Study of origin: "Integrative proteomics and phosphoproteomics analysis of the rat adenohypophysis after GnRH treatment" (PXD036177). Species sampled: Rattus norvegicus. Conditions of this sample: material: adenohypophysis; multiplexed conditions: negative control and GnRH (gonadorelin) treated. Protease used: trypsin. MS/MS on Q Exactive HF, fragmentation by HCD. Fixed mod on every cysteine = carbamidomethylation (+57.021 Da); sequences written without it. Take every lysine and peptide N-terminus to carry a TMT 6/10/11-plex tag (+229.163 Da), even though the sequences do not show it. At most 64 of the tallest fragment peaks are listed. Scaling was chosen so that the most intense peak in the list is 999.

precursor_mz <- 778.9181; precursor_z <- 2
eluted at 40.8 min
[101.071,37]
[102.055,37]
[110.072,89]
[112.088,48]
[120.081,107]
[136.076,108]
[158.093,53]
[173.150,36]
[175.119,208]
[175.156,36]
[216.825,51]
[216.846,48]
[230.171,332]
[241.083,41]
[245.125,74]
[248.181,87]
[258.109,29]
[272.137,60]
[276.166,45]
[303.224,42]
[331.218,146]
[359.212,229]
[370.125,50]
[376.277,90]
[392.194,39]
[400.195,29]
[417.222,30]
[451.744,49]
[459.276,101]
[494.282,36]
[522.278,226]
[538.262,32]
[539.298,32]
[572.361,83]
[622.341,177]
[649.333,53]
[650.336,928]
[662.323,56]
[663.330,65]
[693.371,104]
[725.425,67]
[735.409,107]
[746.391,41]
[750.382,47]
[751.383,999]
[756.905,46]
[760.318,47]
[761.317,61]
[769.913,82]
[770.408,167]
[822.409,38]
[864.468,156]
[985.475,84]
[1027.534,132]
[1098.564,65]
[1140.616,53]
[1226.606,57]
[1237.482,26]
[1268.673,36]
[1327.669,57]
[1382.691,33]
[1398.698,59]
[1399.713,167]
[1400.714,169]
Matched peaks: 175.119 -> y1, 417.222 -> y3, 693.371 -> y5, 822.409 -> y6, 985.475 -> y7, 1098.564 -> y8, 1226.606 -> y9, 331.218 -> b1, 459.276 -> b2, 572.361 -> b3, 864.468 -> b5, 1027.534 -> b6, 1140.616 -> b7, 1268.673 -> b8, 158.093 -> y1-NH3, 272.137 -> y2-NH3, 400.195 -> y3-NH3, 303.224 -> a1, 769.913 -> precursor-H2O++, 770.408 -> precursor-NH3++, 101.071 -> imm(Q), 102.055 -> imm(E), 112.088 -> imm(R-NH3), 136.076 -> imm(Y), 230.171 -> cleaved tag
Possible sequences:
#1 TQLYEYLQNR (0.99)
Elemental formula: C67[13C]4H110N17[15N]O21 | Matched intensity: 33% | Bond coverage: 9 of 9 | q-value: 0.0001 | From protein: Nucleolar protein 58 (Nop58, Q9QZ86) | Position in protein: 269-278 | Species: Rattus norvegicus | Residues whose order the peaks leave open: none